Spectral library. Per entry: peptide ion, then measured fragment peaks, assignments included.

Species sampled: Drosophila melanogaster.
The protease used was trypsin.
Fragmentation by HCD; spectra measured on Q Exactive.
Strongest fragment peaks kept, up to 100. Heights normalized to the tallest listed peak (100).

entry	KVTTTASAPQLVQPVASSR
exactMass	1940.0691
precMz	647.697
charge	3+
          m/z интенсивность     отнесение
      169.133             3    int(PV-CO)
      173.091             1       int(TA)
      175.119             5            y1
      185.164             2    int(LV-CO)
      197.128             3       int(PV)
      198.123             3    int(PQ-CO)
      201.123             1       int(VT)
      203.101             1       int(TT)
      208.108             2
      209.091             1
      211.108             2
      213.159             1       int(LV)
      226.118            23       int(PQ)
      228.135             4       int(VQ)
      245.124             2        y2-NH3
      262.152             1            y2
      268.165             2      int(PVA)
      280.164             1
      294.180             1
      297.155             1      int(APQ)
      303.214            10
      308.674             5          y6++
      313.152             1
      325.187             1      int(VQP)
      329.218             2            b3
      331.160             1     int(TASA)
      332.157             1        y3-NH3
      336.190             1      b7-H2O++
      339.202             7      int(PQL)
      349.183             4            y3
      354.214             1
      363.698             8      y7-H2O++
      371.706             3      b8-H2O++
      379.197             1
      403.195             2        y4-NH3
      418.240             2
      420.220            14            y4
      429.240             2          b9++
      437.754             3
      438.266             3
      475.258             1
      479.272             1
      493.270             3         b10++
      519.288             9            y5
      531.316             3            b5
      531.801             2
      533.258             2
      541.311             1
      549.809             4         b11++
      566.329             2    int(PQLVQ)
      584.335             1        b6-H2O
      585.802             1
      591.335             3         y11++
      598.328             3        y6-H2O
      599.319             4        y6-NH3
      600.315             1
      602.349             4            b6
      616.341           100            y6
      671.371             3        b7-H2O
      689.381             4            b7
      698.380             1
      709.361             1
      714.416             2
      724.402             2
      725.395             2
      726.385             7        y7-H2O
      727.376            15        y7-NH3
      732.425             3            a8
      734.388             1
      742.408            10        b8-H2O
      744.400            50            y7
      760.421            36            b8
      798.411             1
      798.914             1
      808.430             2
      826.442             2        y8-NH3
      828.476             2
      843.469            26            y8
      857.464             2            b9
      874.492             1
      883.463             2
      884.471             2
      939.520             3        y9-NH3
      956.554            11            y9
      967.518             2       b10-H2O
      985.530            30           b10
      988.531             1
     1032.543             2
     1080.598             1       b11-H2O
     1081.592             2       b11-NH3
     1084.603             2           y10
     1098.616            12           b11
     1181.661             2           y11
     1197.688             4           b12
     1325.753             1           b13
Probability: 0.99

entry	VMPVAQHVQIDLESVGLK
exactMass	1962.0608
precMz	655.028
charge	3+
          m/z интенсивность     отнесение
      136.076            22
      147.113            20            y1
      155.118           100
      169.133            55
      197.128            69
      201.123             5
      203.121            84            a2
      209.139            10
      212.103             9
      215.139            49
      216.098             7
      225.123             7
      226.082            11
      228.133             7
      231.116            14            b2
      237.135            14
      243.133             8
      244.092            16
      249.097             6
      253.147             6
      260.197            10            y2
      265.119             6
      267.144            13
      268.165            14      int(PVA)
      285.134            11
      293.114             6
      294.180            17
      316.679             5
      317.218            35            y3
      319.152             7
      337.161            19      int(AQH)
      339.165            14
      343.140            13
      357.176             4
      365.193             8      int(QHV)
      368.230             6
      380.708            22
      384.201             8
      396.166             6
      396.225            15     int(PVAQ)
      407.155             7
      408.236             6
      414.176             9
      416.288            10            y4
      436.230            16     int(VAQH)
      437.242             6
      457.244            11
      478.212             7
      494.763            17
      503.318            23            y5
      505.286            17
      506.207             8
      513.246             5
      515.272             4
      518.258             8
      533.283            42    int(PVAQH)
      542.307             5     y10-H2O++
      564.289            10
      578.324            19        y16+++
      588.286             5
      591.795             6
      593.303             4
      604.355             9
      615.830             9
      632.355            47            y6
      647.314             5
      650.341             8
      663.357             5
      669.374            26         y12++
      676.306             8
      724.391             6     y13-H2O++
      724.899             8 y13-H2O++ iso1
      738.350             5
      745.443            25            y7
      751.407             5
      760.411            17     y14-NH3++
      768.921            36         y14++
      793.374             5
      799.379            74
      802.372             5
      818.455            23         y15++
      820.326             6
      858.473             5     y16-NH3++
      858.967             7
      860.474            38            y8
      866.982            47         y16++
      873.491             9
      898.446            18
      919.390            10
      973.555            30            y9
      988.525            10
     1035.509            12
     1083.597             6       y10-H2O
     1084.588            15       y10-NH3
     1101.614            49           y10
     1200.682            33           y11
     1230.646             5
     1337.740            22           y12
     1473.766             6
     1474.748             5
Probability: 0.99